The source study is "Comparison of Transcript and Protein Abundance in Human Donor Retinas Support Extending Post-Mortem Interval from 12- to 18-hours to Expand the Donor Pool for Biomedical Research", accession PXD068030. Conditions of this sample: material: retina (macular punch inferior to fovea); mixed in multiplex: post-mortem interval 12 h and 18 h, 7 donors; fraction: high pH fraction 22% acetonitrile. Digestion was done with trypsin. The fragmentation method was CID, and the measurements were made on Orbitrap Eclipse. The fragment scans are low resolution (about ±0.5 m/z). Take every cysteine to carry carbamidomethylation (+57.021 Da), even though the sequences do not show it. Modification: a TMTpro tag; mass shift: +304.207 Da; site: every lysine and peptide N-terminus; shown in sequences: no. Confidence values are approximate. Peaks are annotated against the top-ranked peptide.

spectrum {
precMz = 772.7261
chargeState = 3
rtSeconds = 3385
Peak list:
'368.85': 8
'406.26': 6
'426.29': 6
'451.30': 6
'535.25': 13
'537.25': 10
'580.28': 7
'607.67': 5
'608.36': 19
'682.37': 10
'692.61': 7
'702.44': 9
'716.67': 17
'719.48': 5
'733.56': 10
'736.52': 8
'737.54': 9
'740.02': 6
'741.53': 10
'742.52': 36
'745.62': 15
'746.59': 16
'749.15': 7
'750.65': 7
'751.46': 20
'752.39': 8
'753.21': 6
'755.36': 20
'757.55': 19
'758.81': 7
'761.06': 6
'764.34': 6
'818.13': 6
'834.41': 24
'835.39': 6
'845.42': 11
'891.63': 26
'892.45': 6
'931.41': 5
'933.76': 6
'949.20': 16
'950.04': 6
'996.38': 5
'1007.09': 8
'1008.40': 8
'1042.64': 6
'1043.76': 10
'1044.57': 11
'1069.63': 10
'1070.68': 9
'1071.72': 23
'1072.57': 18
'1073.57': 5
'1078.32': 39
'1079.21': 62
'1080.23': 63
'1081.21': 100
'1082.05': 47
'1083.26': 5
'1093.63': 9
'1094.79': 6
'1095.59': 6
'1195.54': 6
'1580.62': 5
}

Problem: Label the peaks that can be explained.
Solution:
y3++: 368.85
y4++: 426.29
b2: 535.25
b3: 682.37
y3-NH3: 719.48
b9++: 733.56
y10++: 818.13
y4-NH3: 834.41
y4-NH3 isotope: 835.39
b4: 845.42
y11++: 891.63
y12++: 949.20
b11++: 1007.09
b5: 1008.40
b12++: 1071.72
y7: 1195.54
b10: 1580.62

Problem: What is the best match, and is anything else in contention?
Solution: DDFYYLSQEDKER
Confidence: 99%